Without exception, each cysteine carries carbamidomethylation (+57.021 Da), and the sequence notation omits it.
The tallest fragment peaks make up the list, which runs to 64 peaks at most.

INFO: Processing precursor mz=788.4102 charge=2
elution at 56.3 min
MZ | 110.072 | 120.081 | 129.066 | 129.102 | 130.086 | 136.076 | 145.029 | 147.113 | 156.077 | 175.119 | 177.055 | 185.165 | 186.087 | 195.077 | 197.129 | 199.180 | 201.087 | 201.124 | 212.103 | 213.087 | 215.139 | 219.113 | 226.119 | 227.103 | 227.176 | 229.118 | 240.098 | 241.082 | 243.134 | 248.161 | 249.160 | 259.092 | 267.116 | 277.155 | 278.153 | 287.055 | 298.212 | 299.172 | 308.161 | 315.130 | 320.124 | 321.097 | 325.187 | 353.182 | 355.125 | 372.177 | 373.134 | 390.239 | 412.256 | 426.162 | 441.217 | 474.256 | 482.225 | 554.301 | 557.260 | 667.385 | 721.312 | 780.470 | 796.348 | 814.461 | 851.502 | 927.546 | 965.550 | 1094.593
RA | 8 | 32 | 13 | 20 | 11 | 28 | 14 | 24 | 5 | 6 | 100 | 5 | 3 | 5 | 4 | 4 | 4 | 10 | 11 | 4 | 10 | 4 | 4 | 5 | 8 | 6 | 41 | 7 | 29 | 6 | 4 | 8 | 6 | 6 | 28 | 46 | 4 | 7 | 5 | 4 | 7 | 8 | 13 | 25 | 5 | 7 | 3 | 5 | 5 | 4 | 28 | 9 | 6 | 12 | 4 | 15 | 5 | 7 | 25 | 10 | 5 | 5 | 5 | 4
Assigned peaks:
| m/z | ion |
|---|---|
| 240.098 | b2 |
| 136.076 | imm(Y) |
| 278.153 | y2 |
| 441.217 | y3 |
| 353.182 | b3 |
| 796.348 | b7 |
| 147.113 | y1 |
| 129.102 | y1-H2O |
| 667.385 | y5 |
| 325.187 | a3 |
| 554.301 | y4 |
| 130.086 | y1-NH3 |
| 212.103 | a2 |
| 299.172 | int. NAI |
| 780.470 | y6 |
| 372.177 | int. LEE |
| 482.225 | b4 |
| 390.239 | int. LLY |
| 355.125 | int. EEN-H2O |
| 851.502 | y7 |
| 412.256 | int. NAIL |
| 965.550 | y8 |
| 1094.593 | y9 |
| 315.130 | int. ENA |
| 298.212 | int. AIL |
| 373.134 | int. EEN |
First choice: (pyro)-QQLEENAILLYMK - 0.99
PTMs: cyclisation to pyroglutamate on the N-terminus; Formula: C71H114N16O22S; Monoisotopic mass: 1574.8014 Da; Bond coverage: 11 of 12; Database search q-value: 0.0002; Source protein: Glutaredoxin (DYL72_02780, A0A191W588)

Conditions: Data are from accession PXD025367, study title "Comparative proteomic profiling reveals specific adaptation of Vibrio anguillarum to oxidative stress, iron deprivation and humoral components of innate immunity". Species: Vibrio anguillarum. Proteolysis: trypsin. The measurements used Q Exactive as the mass spectrometer and HCD for fragmentation.